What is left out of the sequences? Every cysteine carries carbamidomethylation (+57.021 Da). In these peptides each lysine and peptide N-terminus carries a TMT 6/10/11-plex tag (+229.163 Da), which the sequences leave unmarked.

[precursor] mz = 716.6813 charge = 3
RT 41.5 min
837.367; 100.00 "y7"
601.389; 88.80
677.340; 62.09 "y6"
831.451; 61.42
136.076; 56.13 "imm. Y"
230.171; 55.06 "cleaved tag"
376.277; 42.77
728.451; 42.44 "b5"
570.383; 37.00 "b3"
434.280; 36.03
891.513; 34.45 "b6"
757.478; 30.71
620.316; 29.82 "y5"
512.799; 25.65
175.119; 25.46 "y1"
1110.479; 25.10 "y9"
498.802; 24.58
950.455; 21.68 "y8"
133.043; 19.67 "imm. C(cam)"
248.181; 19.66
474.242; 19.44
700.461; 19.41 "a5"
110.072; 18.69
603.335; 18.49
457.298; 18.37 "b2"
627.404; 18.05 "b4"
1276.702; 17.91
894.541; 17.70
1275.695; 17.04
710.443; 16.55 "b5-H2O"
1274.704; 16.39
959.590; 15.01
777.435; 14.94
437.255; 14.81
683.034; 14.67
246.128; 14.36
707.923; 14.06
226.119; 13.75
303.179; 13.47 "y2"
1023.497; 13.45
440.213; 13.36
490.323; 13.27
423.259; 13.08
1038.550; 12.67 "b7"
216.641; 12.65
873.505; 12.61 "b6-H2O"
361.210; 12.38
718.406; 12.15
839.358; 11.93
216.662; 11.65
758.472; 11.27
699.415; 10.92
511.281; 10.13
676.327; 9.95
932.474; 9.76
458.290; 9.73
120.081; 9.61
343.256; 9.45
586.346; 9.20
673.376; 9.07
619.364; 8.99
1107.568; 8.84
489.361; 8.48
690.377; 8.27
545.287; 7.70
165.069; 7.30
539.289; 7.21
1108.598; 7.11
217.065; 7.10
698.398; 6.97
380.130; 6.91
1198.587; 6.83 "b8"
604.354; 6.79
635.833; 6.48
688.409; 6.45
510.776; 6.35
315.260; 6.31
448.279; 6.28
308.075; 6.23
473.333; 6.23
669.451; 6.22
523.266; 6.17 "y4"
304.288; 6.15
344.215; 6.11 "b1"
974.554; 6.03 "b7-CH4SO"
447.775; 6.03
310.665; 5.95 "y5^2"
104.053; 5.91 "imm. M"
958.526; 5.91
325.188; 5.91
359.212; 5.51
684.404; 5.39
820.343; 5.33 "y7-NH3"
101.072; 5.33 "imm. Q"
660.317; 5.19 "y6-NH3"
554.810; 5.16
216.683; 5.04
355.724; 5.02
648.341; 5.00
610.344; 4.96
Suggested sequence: NLIGTYM(ox)CICGPGYQR, 99%
Elemental formula: C89[13C]4H147N24[15N]O27S3 | Calculated monoisotopic mass: 2147.0165 Da | Bond coverage: 14 of 15 | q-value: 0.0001 | Organism: Rattus norvegicus | Neutral mass: 2147.022 Da

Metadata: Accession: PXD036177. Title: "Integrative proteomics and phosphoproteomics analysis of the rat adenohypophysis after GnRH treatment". The biological material was derived from Rattus norvegicus. Experimental condition: material: adenohypophysis; multiplexed conditions: negative control and GnRH (gonadorelin) treated. Cleaved with trypsin. Acquisition details: instrument Q Exactive HF, fragmentation HCD.